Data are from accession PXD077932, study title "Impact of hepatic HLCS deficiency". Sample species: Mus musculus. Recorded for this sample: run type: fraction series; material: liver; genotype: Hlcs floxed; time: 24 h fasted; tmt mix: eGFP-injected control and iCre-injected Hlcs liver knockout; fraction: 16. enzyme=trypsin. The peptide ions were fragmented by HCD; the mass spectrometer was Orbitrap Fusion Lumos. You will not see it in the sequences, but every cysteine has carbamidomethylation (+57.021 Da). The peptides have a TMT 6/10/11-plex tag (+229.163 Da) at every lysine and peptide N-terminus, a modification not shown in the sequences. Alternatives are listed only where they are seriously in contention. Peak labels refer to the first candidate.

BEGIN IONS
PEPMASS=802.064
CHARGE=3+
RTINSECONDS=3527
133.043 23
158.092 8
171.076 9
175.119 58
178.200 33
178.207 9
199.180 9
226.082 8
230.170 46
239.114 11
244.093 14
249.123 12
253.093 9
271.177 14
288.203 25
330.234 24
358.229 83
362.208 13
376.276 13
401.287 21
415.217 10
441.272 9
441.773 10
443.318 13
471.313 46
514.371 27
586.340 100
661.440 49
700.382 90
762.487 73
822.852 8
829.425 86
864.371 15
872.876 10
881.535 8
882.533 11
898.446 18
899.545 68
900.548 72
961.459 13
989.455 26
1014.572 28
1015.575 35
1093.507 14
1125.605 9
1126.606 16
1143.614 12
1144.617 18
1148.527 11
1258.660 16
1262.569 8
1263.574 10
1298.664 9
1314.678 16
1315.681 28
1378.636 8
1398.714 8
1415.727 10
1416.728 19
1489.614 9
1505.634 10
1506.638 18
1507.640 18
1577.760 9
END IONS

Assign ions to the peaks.
mz,ion
175.119,y1
288.203,y2
401.287,y3
514.371,y4
661.440,y5
762.487,y6
899.545,y7
1014.572,y8
1143.614,y9
1314.678,y11
1415.727,y12
358.229,b1
471.313,b2
586.340,b3
700.382,b4
829.425,b5
989.455,b6
1505.634,b11
158.092,y1-NH3
271.177,y2-NH3
881.535,y7-H2O
441.272,y7-H2O^2
1125.605,y9-H2O
330.234,a1
443.318,a2
961.459,a6
226.082,int NE-H2O
239.114,int HT
244.093,int NE
249.123,int TF
253.093,int DH
362.208,int TFL
133.043,imm C(cam)
230.170,tag ion
441.773,y7-H2O^2 13C
900.548,y7 13C
1015.575,y8 13C
1506.638,b11 13C
1507.640,b11 13C2

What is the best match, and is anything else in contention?
QIDNECTGNEDHTFLILR
Certainty: 99%